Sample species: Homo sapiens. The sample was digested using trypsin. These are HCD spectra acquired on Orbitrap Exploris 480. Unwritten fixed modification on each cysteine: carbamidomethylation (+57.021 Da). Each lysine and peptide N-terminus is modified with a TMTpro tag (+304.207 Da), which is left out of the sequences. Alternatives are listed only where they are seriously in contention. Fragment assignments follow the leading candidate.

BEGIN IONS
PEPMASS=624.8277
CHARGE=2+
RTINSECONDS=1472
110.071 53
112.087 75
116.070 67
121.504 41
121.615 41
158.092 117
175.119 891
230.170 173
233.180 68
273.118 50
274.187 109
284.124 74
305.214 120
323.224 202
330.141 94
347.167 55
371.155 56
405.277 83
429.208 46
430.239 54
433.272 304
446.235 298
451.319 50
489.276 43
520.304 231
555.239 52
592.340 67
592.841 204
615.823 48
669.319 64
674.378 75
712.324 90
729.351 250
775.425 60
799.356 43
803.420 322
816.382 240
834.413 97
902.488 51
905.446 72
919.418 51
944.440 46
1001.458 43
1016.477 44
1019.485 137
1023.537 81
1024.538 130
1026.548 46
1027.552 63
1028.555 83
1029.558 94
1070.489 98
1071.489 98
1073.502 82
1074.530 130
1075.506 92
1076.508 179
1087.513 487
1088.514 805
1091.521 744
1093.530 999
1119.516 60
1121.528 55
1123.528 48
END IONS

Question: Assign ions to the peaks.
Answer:
ion	m/z
y1 +R	175.119
y3 +GD	347.167
y4 +V	446.235
y7 +PGE	729.351
y8 +S	816.382
b1 +Q	433.272
b2 +S	520.304
b4 +PG	674.378
b5 +E	803.420
b6 +V	902.488
b8 +GD	1074.530
y1-NH3	158.092
y2-NH3	273.118
y3-NH3	330.141
y4-NH3	429.208
y7-NH3	712.324
y8-NH3	799.356
a1	405.277
a5	775.425
prec-H2O(2+)	615.823
int PGE	284.124
int SPGE	371.155
int PGEVGD	555.239
immonium R-NH3	112.087
whole tag	305.214

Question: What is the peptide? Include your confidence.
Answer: QSPGEVGDR, almost certain